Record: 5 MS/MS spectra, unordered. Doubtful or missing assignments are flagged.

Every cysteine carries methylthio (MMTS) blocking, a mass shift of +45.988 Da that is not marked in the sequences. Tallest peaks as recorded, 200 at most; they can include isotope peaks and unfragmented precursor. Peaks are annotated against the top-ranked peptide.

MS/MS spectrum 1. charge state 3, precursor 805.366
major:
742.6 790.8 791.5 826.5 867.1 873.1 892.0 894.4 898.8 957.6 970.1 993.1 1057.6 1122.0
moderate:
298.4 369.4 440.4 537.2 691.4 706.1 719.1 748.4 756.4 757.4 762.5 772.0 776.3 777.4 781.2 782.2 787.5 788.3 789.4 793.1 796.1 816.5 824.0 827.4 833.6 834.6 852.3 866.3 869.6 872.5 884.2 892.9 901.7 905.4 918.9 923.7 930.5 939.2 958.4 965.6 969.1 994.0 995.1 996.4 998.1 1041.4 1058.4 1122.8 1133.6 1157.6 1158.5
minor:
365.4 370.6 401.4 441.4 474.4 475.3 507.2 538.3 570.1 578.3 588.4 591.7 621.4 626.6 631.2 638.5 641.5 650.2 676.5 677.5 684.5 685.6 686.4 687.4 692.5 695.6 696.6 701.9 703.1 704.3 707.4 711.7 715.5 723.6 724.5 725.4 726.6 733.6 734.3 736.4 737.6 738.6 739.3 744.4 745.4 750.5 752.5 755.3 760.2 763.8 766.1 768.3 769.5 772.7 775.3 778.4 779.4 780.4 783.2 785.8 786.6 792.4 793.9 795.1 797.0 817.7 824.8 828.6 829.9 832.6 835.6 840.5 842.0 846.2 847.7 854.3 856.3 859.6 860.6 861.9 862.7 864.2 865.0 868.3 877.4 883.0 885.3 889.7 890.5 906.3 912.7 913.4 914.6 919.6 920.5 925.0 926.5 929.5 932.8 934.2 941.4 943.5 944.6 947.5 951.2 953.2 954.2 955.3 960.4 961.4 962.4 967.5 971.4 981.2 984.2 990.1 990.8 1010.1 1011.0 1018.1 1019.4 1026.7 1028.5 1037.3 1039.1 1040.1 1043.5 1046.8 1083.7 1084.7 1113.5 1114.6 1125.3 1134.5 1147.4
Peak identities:
  631.2 b6+
  706.1 y11++
  762.5 y12++ or b7+
  790.8 y13++
  826.5 y14++
  890.5 b9+
  892.0 y15++
  905.4 y7+
  906.3 y7+ isotope
  957.6 y16++
  993.1 y17++
  1057.6 y18++
  1122.0 y19++
  1157.6 y20++
Matches:
#1 VAEEAMMAGIEVCKPGEHFYR picked at isotope +1, probability 99%
Protein's organism: Bemisia tabaci
Precursor neutral mass: 2413.076 Da (M+1 peak)
Order taken from the database: E11-K14, P15-R21

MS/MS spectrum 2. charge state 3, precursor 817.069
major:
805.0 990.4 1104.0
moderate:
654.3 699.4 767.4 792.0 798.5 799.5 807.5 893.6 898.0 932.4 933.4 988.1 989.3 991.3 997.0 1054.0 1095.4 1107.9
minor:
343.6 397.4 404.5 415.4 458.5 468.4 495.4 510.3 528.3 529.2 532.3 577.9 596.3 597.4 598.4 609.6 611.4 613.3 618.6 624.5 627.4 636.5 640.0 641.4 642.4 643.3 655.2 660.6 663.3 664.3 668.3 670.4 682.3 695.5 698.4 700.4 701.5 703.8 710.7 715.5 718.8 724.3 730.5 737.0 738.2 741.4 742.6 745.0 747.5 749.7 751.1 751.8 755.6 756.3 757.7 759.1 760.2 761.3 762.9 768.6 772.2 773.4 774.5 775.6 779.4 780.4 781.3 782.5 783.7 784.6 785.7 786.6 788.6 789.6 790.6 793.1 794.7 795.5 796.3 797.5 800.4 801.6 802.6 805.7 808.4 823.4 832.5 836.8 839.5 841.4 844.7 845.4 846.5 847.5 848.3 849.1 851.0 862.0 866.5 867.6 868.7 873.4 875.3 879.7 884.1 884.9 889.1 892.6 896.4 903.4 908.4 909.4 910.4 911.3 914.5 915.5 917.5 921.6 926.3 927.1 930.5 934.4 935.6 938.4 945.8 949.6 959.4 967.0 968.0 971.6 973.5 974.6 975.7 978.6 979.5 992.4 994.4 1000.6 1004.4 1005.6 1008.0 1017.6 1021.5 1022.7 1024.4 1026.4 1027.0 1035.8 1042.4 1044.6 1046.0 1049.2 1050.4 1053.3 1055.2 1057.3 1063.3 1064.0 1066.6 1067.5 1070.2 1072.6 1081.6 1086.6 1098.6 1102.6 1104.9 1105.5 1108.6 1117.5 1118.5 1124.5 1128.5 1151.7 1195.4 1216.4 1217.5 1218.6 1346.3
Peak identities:
  597.4 y5+
  654.3 y6+
  655.2 y6+ isotope
  767.4 y7+
  768.6 y7+ isotope
  792.0 b14++
  807.5 b7-H2O+
  841.4 b15++
  866.5 y8+
  889.1 b16-H2O++
  898.0 b16++
  1026.4 b19++
  1066.6 y10+
  1107.9 b20++
  1151.7 b21++
  1195.4 y11+
Matches:
#1 IDHSPFQETVVEEAVIGEAYSK picked at isotope +1, probability 99%
Protein's organism: Bemisia tabaci
Precursor neutral mass: 2448.185 Da (M+1 peak)
Order taken from the database: I1-V11, E13-A14, E18-A19

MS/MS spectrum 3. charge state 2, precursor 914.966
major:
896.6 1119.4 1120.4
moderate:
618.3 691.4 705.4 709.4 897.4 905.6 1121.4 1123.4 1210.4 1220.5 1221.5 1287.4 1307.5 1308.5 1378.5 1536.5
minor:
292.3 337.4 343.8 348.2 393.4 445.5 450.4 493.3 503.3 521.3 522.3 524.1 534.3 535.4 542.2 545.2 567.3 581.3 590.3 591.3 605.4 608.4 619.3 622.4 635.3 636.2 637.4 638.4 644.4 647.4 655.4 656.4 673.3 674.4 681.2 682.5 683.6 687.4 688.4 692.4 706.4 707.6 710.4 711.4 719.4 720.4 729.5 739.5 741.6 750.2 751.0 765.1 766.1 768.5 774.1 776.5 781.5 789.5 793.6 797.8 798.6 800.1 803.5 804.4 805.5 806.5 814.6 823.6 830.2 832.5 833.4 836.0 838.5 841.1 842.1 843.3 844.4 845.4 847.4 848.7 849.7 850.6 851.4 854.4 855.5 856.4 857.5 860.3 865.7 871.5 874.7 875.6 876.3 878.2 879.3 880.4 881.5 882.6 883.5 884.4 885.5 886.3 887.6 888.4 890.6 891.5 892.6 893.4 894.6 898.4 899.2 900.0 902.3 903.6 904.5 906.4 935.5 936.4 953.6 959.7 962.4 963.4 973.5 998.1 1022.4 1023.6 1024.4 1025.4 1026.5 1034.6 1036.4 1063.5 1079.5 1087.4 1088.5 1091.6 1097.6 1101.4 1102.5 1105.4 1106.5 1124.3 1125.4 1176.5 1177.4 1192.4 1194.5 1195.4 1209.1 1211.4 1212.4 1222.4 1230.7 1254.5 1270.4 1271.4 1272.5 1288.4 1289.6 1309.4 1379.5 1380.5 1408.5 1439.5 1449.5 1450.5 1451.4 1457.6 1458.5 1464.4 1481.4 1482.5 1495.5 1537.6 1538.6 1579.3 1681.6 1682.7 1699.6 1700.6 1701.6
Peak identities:
  521.3 y5+ or b5+
  618.3 y6+
  619.3 y6+ isotope
  705.4 y7+
  706.4 y7+ isotope
  709.4 b7+
  710.4 b7+ isotope
  804.4 y8+
  805.5 y8+ isotope
  876.3 b9-NH3+
  905.6 parent-H2O++
  1022.4 y10+
  1023.6 y10+ isotope
  1024.4 b10+
  1025.4 b10+ isotope
  1101.4 y11-H2O+
  1105.4 b11-H2O+
  1106.5 b11-H2O+ isotope
  1119.4 y11+
  1120.4 y11+ isotope
  1123.4 b11+
  1124.3 b11+ isotope
  1192.4 b12-H2O+
  1210.4 b12+
  1211.4 b12+ isotope
  1220.5 y12+
  1221.5 y12+ isotope
  1307.5 y13+ or b13+
  1378.5 y14+
  1379.5 y14+ isotope
  1449.5 y15+
  1450.5 y15+ isotope
  1495.5 b15+
  1536.5 y16+
  1537.6 y16+ isotope
  1699.6 y17+
Matches:
#1 KYSAASTPSMVSPTSSVK picked at isotope +1, probability 99%
Protein's organism: Bemisia tabaci
Precursor neutral mass: 1827.917 Da (M+1 peak)
Order taken from the database: A5-S6, S9-M10, P13-S15, S16-K18

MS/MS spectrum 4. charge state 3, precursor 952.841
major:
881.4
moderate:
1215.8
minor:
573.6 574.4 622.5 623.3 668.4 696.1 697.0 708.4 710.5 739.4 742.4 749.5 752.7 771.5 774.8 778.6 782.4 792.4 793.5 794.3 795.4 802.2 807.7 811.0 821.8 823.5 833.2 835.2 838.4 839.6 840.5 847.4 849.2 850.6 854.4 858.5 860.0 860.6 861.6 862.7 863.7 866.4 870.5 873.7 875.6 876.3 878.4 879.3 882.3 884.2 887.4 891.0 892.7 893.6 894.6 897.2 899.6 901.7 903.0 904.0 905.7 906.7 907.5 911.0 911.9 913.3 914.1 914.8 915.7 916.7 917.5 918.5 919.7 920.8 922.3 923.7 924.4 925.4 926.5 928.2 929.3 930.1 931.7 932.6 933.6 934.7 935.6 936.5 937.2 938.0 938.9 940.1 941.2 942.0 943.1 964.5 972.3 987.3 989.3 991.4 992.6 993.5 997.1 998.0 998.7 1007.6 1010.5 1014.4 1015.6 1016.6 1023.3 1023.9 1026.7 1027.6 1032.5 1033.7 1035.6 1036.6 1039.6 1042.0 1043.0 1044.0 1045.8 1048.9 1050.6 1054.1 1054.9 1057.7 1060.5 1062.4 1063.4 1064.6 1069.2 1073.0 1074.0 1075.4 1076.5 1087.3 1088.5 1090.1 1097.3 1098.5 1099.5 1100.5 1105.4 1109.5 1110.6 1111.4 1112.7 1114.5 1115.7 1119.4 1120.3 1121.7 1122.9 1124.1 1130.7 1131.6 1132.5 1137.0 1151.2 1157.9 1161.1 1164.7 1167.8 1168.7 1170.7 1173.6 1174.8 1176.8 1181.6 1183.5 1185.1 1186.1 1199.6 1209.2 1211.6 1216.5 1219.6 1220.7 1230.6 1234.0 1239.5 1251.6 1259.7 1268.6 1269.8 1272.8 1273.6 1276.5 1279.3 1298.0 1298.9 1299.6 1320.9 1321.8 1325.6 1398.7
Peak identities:
  622.5 y10++
  696.1 y11++
  811.0 y20+++
  866.4 y14++
  881.4 y22+++
  1054.1 y17++
  1110.6 y18++
  1215.8 y20++
Matches:
#1 DVPNPIINFNEVIFPPYVVDEIRR picked at isotope +1, probability 85%
#2 DVPN(+0.98)PIINFNEVIFPPYVVDEIRR, probability 5%
Protein's organism: Bemisia tabaci
Precursor neutral mass: 2855.501 Da (M+1 peak)
Order taken from the database: D1-V2, P3-N4, P5-I6, N8-N10, E11-I13, P15-R24

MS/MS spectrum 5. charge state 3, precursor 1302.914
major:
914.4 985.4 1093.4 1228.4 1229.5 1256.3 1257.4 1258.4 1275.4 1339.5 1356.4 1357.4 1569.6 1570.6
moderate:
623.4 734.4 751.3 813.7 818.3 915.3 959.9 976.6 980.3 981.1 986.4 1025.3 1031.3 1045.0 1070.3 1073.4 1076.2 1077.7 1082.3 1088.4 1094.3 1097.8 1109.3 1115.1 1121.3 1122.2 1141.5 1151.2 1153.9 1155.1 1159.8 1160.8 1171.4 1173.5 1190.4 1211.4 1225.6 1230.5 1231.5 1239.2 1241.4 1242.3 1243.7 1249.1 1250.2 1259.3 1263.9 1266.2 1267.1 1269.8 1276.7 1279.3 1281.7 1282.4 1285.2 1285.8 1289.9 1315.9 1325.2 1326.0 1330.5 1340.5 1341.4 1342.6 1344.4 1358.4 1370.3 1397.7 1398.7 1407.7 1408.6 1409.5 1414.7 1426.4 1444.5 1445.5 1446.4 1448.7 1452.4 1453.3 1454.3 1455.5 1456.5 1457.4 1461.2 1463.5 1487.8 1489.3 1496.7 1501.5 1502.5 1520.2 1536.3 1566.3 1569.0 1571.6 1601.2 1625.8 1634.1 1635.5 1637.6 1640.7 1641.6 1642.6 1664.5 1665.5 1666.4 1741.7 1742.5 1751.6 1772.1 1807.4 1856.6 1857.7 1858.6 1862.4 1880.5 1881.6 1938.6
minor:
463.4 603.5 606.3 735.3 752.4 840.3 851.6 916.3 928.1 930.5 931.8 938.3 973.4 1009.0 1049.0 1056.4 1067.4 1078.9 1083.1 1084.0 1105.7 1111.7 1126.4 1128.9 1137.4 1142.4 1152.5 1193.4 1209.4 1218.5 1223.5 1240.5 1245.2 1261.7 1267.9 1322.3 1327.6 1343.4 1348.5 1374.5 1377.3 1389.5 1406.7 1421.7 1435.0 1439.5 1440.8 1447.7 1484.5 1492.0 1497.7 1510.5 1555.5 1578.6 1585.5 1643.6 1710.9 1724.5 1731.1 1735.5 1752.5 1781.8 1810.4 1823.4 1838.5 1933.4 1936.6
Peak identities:
  751.3 y6+
  752.4 y6+ isotope
  914.4 y7+
  915.3 y7+ isotope
  980.3 b8+
  981.1 b8+ isotope
  985.4 y8+
  986.4 y8+ isotope
  1025.3 b18++
  1093.4 b9+
  1094.3 b9+ isotope
  1171.4 y10+
  1211.4 y11-NH3+
  1228.4 y11+
  1231.5 y23++
  1256.3 b10+
  1275.4 b23++
  1339.5 b24++
  1356.4 y12+
  1357.4 y12+ isotope
  1426.4 b12-H2O+
  1444.5 b12+
  1445.5 b12+ isotope
  1455.5 y13+
  1456.5 y13+ isotope
  1461.2 b27++
  1484.5 b13-NH3+
  1496.7 b28++
  1501.5 b13+
  1569.6 y14+
  1570.6 y14+ isotope
  1640.7 y15+
  1641.6 y15+ isotope
  1664.5 b14+
  1665.5 b14+ isotope
  1741.7 y16+
  1751.6 b15+
  1752.5 b15+ isotope
  1936.6 b17+
Matches:
#1 YSEHGENYLYSTGYSGQLN(+0.98)TANVQGGEAYQNYAQK picked at isotope +1, probability 30%
#2 YSEHGEN(+0.98)YLYSTGYSGQLNTANVQGGEAYQNYAQK picked at isotope +1, probability 25%
#3 YSEHGENYLYSTGYSGQLNTAN(+0.98)VQGGEAYQNYAQK picked at isotope +1, probability 15%
#4 YSEHGENYLYSTGYSGQLNTANVQ(+0.98)GGEAYQNYAQK picked at isotope +1, probability 10%
#5 anything else, probability 20%
Precursor neutral mass: 3905.720 Da (M+1 peak)

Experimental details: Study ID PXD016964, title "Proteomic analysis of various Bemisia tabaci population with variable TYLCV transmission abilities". The origin of the sample is Bemisia tabaci. Sample details: material: whole adult insects; medium: cotton seedlings. For digestion, trypsin was used. Instrument | LTQ Orbitrap Velos. Fragment m/z values are accurate only to about 0.5.